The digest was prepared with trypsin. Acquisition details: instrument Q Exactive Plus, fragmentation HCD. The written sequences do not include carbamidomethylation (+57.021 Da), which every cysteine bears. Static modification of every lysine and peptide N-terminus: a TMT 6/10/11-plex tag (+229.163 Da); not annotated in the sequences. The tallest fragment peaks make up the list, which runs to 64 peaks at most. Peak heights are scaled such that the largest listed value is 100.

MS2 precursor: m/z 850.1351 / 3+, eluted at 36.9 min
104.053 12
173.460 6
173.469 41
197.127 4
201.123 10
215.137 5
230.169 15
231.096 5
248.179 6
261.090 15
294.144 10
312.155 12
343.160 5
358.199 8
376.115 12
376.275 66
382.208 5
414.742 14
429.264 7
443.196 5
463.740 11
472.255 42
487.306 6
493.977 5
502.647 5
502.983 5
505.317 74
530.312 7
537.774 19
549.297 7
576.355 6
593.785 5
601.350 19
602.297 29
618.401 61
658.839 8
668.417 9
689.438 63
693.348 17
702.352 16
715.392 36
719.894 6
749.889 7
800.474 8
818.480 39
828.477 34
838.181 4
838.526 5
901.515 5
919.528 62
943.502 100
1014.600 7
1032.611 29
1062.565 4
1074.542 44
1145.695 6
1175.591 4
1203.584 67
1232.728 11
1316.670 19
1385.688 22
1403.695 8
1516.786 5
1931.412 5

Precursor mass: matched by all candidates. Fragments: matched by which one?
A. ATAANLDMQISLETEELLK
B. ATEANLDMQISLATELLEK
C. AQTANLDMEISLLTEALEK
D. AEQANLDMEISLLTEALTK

C, that is, AQTANLDMEISLLTEALEK.

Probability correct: 99%
Peak labels: 104.053: M immonium, 197.127: int. LT-H2O, 201.123: int. IS, 215.137: int. LT, 230.169: intact tag, 231.096: int. TE, 261.090: int. ME, 343.160: int. NLD, 376.115: int. DME, 376.275: y1, 429.264: b2, 487.306: y2-H2O, 505.317: y2, 530.312: b3, 601.350: b4, 618.401: y3, 689.438: y4, 715.392: b5, 800.474: y5-H2O, 818.480: y5, 828.477: b6, 901.515: y6-H2O, 919.528: y6, 943.502: b7, 1014.600: y7-H2O, 1032.611: y7, 1074.542: b8, 1145.695: y8, 1175.591: a9, 1203.584: b9, 1232.728: y9, 1316.670: b10, 1385.688: b11-H2O, 1403.695: b11, 1516.786: b12